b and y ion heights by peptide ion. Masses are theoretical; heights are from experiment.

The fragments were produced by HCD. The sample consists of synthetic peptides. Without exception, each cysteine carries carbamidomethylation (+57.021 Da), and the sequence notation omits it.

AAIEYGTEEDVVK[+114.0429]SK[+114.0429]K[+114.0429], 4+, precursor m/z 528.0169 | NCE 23
- 143.081  0.680 = b2
- 256.166  0.230 = b3
- 261.156  1.000 = y1
- 385.208  0.500 = b4
- 416.735  0.980 = y4++
- 466.270  0.680 = y5++
- 502.258  0.410 = y10+++
- 503.294  0.190 = y2
- 515.804  0.430 = y6++
- 573.317  0.710 = y7++
- 575.620  0.290 = y12+++
- 590.326  0.870 = y3
- 637.839  0.750 = y8++
- 656.329  0.650 = y14+++
- 702.360  0.840 = y9++
- 781.394  0.700 = y11++
- 832.464  0.230 = y4
- 862.926  0.890 = y12++
- 927.447  0.290 = y13++
- 1079.453  0.190 = b10

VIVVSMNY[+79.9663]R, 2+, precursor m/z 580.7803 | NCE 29
- 175.119  0.060 = y1
- 213.160  0.730 = b2
- 312.228  0.330 = b3
- 375.636  0.010 = y5++
- 411.297  0.050 = b4
- 418.149  0.020 = y2
- 425.170  0.020 = y6++
- 474.704  0.030 = y7++
- 531.246  0.010 = y8++
- 532.192  0.100 = y3
- 663.232  0.160 = y4
- 750.264  1.000 = y5
- 849.332  0.770 = y6
- 948.401  0.970 = y7
- 1061.485  0.050 = y8

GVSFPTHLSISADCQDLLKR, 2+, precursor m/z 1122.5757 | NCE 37
- 157.097  0.160 = b2
- 175.119  0.470 = y1
- 244.129  0.320 = b3
- 303.214  0.100 = y2
- 416.298  0.080 = y3
- 529.382  0.630 = y4
- 644.409  0.050 = y5
- 726.357  0.150 = b7
- 828.430  0.090 = y14++
- 839.441  0.140 = b8
- 926.473  0.120 = b9
- 927.481  0.130 = y16++
- 932.498  0.610 = y7
- 1047.525  0.120 = y8
- 1118.562  0.190 = y9
- 1205.594  0.570 = y10
- 1318.678  0.250 = y11
- 1405.710  1.000 = y12
- 1518.794  0.360 = y13
- 1853.954  0.090 = y16